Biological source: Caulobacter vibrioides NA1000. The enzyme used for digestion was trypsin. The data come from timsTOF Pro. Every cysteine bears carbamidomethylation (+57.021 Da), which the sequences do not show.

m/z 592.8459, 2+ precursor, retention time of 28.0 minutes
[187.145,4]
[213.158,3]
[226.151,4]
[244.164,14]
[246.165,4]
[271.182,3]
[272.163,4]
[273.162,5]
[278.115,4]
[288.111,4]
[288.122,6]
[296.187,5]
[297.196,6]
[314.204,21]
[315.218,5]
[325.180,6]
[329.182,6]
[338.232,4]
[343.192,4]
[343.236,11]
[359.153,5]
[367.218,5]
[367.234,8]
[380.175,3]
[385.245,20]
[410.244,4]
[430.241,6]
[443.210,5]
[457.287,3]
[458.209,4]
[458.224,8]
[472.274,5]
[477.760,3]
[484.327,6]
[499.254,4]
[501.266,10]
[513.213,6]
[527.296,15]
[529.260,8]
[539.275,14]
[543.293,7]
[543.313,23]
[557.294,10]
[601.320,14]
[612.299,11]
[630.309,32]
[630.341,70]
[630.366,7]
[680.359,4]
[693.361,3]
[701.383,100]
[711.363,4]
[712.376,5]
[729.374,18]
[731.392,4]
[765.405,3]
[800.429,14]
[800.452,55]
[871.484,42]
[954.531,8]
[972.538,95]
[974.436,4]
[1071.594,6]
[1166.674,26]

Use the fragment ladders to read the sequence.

A neutral mass of 1183.677 Da follows from the precursor at m/z 592.8459 with charge 2+.

Reading the y ions from the C-terminus, with water plus a proton (19.018) as the start:
y2 244.164: +225.146 = a gap, perhaps K + P
y3 343.236: +99.072 = V
y4 472.274: +129.038 = E
y5 543.313: +71.039 = A
y6 630.341: +87.028 = S
y7 701.383: +71.042 = A
y8 800.452: +99.069 = V
y9 871.484: +71.032 = A
y10 972.538: +101.054 = T
y11 1071.594: +99.056 = V
Subtract the last y ion from the whole peptide (MH+): 113.09 = L/I

b fragments, read from the N-terminus, starting with one proton (1.007):
b2 213.158: +212.151 = a gap, perhaps L/I + V
b3 314.204: +101.046 = T
b4 385.245: +71.041 = A

The steps fix LVTAVASAEV[225.146], where a mass stands for residues that they leave open. Each L may be isoleucine.

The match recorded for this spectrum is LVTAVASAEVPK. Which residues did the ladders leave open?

PK weighs 225.148, for the gap of 225.146.
Calculated mass 1183.681 Da; observed 1183.677 Da.

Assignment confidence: near certain
Peak identities:
213.158 b2
244.164 y2
314.204 b3
329.182 internal AVAS
343.236 y3
359.153 internal ASAE
367.234 b4-H2O
385.245 b4
472.274 y4
477.760 y10-H2O²⁺
527.296 y11-H2O²⁺
543.313 y5
630.341 y6
701.383 y7
800.452 y8
871.484 y9
954.531 y10-H2O
972.538 y10
1071.594 y11